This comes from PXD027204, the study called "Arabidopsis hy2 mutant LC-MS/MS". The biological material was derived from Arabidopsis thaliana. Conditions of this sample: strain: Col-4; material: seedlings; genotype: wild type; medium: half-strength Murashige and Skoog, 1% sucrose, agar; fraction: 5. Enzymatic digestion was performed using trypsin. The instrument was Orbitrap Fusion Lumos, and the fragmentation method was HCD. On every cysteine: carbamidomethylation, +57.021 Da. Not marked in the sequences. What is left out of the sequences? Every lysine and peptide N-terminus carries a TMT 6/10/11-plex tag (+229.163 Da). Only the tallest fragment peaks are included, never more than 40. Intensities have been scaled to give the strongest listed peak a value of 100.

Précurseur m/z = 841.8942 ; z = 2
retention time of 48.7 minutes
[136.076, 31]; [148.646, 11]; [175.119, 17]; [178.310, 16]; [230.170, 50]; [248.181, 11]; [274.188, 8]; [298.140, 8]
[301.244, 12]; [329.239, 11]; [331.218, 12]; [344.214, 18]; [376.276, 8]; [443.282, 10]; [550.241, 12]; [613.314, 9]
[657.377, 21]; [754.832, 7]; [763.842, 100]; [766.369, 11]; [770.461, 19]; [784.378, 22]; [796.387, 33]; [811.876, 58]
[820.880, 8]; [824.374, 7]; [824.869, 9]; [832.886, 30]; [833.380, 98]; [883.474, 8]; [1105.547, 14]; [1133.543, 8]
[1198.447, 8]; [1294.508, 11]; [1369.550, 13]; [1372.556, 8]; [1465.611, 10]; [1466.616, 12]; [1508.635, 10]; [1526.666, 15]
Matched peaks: 833.380 p-NH3 2+, 230.170 tag ion, 136.076 immonium Y, 832.886 p-H2O 2+, 175.119 y1, 1105.547 a7, 301.244 a1, 550.241 y5, 329.239 b1, 443.282 b2, 1133.543 b7
Peptide call: VNVYYNEASCGR plus a sodium ion in place of a proton (+21.982 Da), site not determined (prob. 40%) or none of these (prob. 60%)